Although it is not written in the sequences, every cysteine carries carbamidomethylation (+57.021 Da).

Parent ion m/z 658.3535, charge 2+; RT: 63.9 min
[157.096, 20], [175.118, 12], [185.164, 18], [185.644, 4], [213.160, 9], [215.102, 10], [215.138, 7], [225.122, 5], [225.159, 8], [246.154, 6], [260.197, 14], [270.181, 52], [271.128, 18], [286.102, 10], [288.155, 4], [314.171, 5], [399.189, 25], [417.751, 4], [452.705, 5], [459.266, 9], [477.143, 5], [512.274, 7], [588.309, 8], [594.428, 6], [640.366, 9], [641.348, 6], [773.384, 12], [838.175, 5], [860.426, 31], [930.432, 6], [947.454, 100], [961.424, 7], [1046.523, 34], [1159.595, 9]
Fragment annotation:
mz,ion
157.10,b2
175.12,y1
185.16,internal VL-CO
213.16,internal VL
246.15,y2
270.18,b3
459.27,y4
588.31,y5
773.38,y7
860.43,y8
930.43,y9-NH3
947.45,y9
1046.52,y10
1159.60,y11
Possible identities:
  GVLVSSNAENVAR 0.99
Mods: none
Chemical formula: C54H94N18O20
Calculated monoisotopic mass: 1314.6892 Da
Error: +2.5 ppm
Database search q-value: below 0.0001
Source protein: UspA domain-containing protein (aq_1024, O67136)
Location: 130-142
Organism: Aquifex aeolicus
Neutral mass: 1314.692 Da
Residues the ladder does not order: G1-V2, N7-A8, N10-V11

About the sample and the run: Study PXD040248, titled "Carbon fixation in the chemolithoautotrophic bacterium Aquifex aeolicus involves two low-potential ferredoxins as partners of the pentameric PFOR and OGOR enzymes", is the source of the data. The sample was taken from Aquifex aeolicus. Sample conditions: strain: VF5; material: cells; medium: SME mineral medium with thiosulfate under H2/CO2; time: late exponential phase; extract: total protein extract (5% SDS), S-Trap digestion. For digestion, trypsin was used. Peptides were fragmented with HCD and the spectra were recorded on Q Exactive.